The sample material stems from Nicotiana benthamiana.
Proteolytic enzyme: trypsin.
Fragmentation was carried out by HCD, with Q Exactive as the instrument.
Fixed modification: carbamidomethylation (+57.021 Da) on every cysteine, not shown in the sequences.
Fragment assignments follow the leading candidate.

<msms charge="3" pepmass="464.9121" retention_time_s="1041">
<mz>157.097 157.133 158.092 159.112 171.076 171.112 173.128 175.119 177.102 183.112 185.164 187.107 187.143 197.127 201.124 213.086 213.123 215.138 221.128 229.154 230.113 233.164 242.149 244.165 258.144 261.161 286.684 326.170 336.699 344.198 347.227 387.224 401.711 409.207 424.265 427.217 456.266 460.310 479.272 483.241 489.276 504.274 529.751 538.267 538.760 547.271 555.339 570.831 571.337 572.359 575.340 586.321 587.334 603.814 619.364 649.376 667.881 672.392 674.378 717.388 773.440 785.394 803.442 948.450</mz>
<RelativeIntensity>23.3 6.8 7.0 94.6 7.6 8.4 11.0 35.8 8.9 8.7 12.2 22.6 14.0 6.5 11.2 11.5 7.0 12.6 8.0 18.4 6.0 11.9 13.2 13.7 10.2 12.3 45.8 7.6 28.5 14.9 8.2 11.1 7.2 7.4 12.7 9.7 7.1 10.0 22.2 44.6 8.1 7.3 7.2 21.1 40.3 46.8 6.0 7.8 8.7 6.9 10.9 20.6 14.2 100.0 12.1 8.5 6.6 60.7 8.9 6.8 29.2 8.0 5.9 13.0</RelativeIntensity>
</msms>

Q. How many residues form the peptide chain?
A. 11 residues.

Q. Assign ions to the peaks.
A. 175.119 [y1]; 572.359 [y4]; 286.684 [y4++]; 344.198 [y5++]; 401.711 [y6++]; 483.241 [y7++]; 547.271 [y8++]; 603.814 [y9++]; 187.107 [b2]; 158.092 [y1-NH3]; 555.339 [y4-NH3]; 785.394 [y6-NH3]; 948.450 [y7-NH3]; 538.267 [y8-H2O++]; 538.760 [y8-NH3++]; 159.112 [a2]; 242.149 [internal-IQ]

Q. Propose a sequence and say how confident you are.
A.
1. SVIQYDDIRQR (prob. 0.99)

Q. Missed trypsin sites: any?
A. 1 altogether: after R9.

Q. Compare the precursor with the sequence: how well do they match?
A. The mass error is -0.9 ppm, as the calculated m/z is 464.9125.